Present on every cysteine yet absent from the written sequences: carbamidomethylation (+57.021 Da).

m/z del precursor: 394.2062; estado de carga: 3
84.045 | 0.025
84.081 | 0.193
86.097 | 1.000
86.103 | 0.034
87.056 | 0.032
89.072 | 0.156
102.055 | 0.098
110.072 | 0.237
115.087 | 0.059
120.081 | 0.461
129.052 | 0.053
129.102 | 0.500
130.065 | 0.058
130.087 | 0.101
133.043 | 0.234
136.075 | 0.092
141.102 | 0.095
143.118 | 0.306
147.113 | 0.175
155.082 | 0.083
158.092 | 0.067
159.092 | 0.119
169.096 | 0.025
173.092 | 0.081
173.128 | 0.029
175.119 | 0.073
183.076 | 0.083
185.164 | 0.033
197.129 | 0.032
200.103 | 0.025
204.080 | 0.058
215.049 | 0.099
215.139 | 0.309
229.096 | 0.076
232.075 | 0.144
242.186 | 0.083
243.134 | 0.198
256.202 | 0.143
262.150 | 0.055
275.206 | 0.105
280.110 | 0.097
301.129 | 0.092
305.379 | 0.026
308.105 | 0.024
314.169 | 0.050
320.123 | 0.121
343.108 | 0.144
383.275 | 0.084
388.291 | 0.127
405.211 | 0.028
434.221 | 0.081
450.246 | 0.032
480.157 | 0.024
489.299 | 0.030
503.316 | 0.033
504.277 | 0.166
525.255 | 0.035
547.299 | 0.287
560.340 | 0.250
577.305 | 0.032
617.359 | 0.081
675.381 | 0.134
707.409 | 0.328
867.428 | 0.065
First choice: LEACFGDLKK
Confidence in the match: 99%
Formula: C52H85N13O16S
Calculated mass: 1179.5958 Da
Intensity explained: 60%
Backbone bonds with an ion: 8 of 9
Source protein: Malate dehydrogenase (BJF96_g5591, A0A2J8CJ05)
Protein's organism: Verticillium dahliae
Peptide ends: one end was not made by the enzyme
Residues the ladder does not order: L1-E2
Annotated peaks:
86.097	imm L/I
129.102	y1-H2O
120.081	imm F
707.409	y6
215.139	a2
560.340	y5
133.043	imm C(cam)
243.134	b2
84.081	imm K-NH3
147.113	y1
232.075	internal AC
388.291	y3
320.123	internal FGD
275.206	y2
130.087	y1-NH3
102.055	imm E
280.110	internal CF-CO
242.186	internal LK
434.221	y7^2+
867.428	y7
204.080	internal AC-CO
314.169	b3
525.255	y9-H2O^2+
503.316	y4
84.045	imm E-H2O
308.105	internal CF
480.157	internal CFGD

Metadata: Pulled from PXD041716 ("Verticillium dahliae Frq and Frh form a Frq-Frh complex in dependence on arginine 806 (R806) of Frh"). The sample comes from Verticillium dahliae JR2. Experimental condition: strain: JR2; material: mycelium; medium: simulated xylem medium; time: 2 days; extract: GFP pull-down eluate. Enzyme used for proteolysis: trypsin. Tandem mass spectra were obtained on Q Exactive HF. The peak lists were processed by MaxQuant, which moves fragments of known charge to their 1+ m/z.